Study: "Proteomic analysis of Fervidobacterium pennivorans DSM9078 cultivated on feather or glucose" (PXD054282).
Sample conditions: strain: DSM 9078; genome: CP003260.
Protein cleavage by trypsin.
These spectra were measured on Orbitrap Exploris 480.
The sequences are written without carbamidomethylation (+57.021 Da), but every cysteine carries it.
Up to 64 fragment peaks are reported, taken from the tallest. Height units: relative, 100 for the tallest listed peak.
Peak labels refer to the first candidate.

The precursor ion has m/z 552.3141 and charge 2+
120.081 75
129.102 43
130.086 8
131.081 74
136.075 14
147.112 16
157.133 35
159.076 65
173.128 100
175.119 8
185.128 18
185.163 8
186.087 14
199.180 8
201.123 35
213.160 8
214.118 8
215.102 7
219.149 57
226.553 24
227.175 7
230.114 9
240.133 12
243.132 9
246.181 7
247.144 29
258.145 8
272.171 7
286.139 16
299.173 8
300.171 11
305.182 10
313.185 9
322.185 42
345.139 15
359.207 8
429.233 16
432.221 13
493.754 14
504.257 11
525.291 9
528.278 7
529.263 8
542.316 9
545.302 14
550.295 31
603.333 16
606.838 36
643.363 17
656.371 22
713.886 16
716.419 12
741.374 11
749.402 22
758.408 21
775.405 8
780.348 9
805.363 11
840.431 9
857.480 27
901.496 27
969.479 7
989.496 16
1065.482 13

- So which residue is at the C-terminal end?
  Residue: lysine (K).

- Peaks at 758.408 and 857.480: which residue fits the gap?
  The match is valine (V): gap 99.072, residue mass 99.068.

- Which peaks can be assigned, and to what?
  y1 at 147.112 | y4 at 432.221 | y5 at 545.302 | y7 at 758.408 | y8 at 857.480 | b2 at 247.144 | y1-H2O at 129.102 | y1-NH3 at 130.086 | y5-NH3 at 528.278 | a2 at 219.149 | VVN internal at 313.185 | F immonium at 120.081

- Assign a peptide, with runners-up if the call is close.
  FVVNVLNNGK
Confidence in the match: secure, 99%